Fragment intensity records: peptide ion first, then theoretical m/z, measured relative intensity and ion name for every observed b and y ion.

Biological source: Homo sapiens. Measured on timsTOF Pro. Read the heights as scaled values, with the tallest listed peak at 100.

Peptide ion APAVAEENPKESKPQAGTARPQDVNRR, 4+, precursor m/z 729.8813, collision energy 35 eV
240.13 42 b3
339.20 26 b4
410.24 65 b5
442.74 69 y7^2
539.28 77 b6
544.33 100 y4
635.34 66 y11^2
668.33 55 b7
670.86 87 y12^2
676.35 50 b13^2
724.87 23 b14^2
782.37 21 b8
783.42 75 y14^2
824.42 55 b16^2
890.98 24 y16^2
955.50 46 y17^2
1019.55 26 y18^2
1068.08 66 y19^2

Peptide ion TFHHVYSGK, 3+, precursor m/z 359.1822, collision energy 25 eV
204.13 40 y2
262.12 69 b4^2
277.15 10 y5^2
291.17 100 y3
345.68 33 y6^2
386.18 68 b3
414.21 36 y7^2
454.23 81 y4
487.75 26 y8^2
523.24 9 b4
553.30 65 y5
690.36 79 y6
827.42 28 y7

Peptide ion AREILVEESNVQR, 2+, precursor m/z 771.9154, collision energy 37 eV
357.19 56 b3
470.27 100 b4
603.32 69 y5
682.42 93 b6
732.36 96 y6
811.47 62 b7
861.41 24 y7
1027.54 22 b9
1073.56 76 y9
1141.58 56 b10
1315.69 96 y11